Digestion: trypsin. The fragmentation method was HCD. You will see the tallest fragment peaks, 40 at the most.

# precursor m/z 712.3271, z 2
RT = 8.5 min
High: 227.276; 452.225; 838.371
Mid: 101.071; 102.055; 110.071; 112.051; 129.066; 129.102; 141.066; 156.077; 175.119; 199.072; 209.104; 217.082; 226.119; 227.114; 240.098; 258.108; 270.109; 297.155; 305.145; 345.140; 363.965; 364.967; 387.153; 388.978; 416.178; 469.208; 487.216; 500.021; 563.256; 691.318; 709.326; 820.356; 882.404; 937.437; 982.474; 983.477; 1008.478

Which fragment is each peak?
* 101.071 = immonium Q
* 102.055 = immonium E
* 110.071 = immonium H
* 141.066 = b2-H2O
* 156.077 = y1
* 199.072 = int SE-H2O
* 209.104 = y2-H2O
* 217.082 = int SE
* 226.119 = int QP
* 227.114 = y2
* 240.098 = int EQ-H2O
* 258.108 = int EQ
* 270.109 = b3-H2O
* 297.155 = int PQA
* 345.140 = int SEQ
* 387.153 = int EEQ
* 416.178 = b4
* 452.225 = y4
* 469.208 = b5-H2O
* 487.216 = b5
* 563.256 = y5-NH3
* 691.318 = y6-H2O
* 709.326 = y6
* 820.356 = y7-H2O
* 838.371 = y7
* 937.437 = y8
* 1008.478 = y9

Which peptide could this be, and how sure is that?
  ASEQAVEEQPQAH 0.99

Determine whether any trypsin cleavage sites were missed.
Missed sites: 0.

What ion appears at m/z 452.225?
m/z 452.225 is assigned as y4, that is, the last 4 residues (PQAH), charge 1+.

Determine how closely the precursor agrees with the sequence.
Calculation gives m/z 712.3260, hence an error of +1.5 ppm.